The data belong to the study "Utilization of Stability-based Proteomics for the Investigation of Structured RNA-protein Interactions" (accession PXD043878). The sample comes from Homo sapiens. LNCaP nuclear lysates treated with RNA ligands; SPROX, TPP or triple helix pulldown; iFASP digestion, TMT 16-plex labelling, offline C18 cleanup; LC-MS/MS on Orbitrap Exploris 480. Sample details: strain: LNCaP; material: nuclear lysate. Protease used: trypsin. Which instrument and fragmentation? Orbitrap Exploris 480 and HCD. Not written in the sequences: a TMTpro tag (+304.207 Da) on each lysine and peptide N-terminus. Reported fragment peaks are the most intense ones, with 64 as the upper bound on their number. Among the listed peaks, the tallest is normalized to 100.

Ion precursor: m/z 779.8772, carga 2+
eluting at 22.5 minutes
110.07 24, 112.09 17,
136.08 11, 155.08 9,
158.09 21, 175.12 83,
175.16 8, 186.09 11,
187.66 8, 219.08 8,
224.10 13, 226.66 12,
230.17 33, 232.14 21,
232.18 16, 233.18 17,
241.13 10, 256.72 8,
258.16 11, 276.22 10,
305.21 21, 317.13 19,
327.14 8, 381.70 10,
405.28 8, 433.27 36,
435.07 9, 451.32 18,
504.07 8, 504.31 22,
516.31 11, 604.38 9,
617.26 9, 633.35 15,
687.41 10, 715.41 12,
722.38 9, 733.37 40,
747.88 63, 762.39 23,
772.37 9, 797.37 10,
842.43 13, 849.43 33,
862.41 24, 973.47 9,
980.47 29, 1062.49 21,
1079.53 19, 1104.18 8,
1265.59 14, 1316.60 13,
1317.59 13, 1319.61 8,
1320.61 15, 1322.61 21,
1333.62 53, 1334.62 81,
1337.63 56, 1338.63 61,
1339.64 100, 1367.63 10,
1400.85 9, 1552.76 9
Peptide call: QAEESMVASM[+15.9949]R
Confidence: 0.98
Also possible: -
Modifications: oxidation on M10
Chemical formula: C56[13C]7H108N16[15N]2O23S2
Monoisotopic mass: 1557.7452 Da
Error: -3.4 ppm
Protein match: ADP-ribosylation factor GTPase-activating protein 2 (ARFGAP2, Q8N6H7)
Location: 265-275
Observed mass: 1557.740 Da
Order not shown by the fragments: A8-M10
Assignments:
* 112.09 = R-NH3 immonium
* 158.09 = y1-NH3
* 175.12 = y1
* 258.16 = y2-CH4SO
* 305.21 = tag ion
* 405.28 = a1
* 433.27 = b1
* 504.31 = b2
* 633.35 = b3
* 733.37 = y7-CH4SO
* 747.88 = precursor-CH4SO++
* 762.39 = b4
* 797.37 = y7
* 849.43 = b5
* 862.41 = y8-CH4SO
* 980.47 = b6
* 1062.49 = y10-CH4SO
* 1079.53 = b7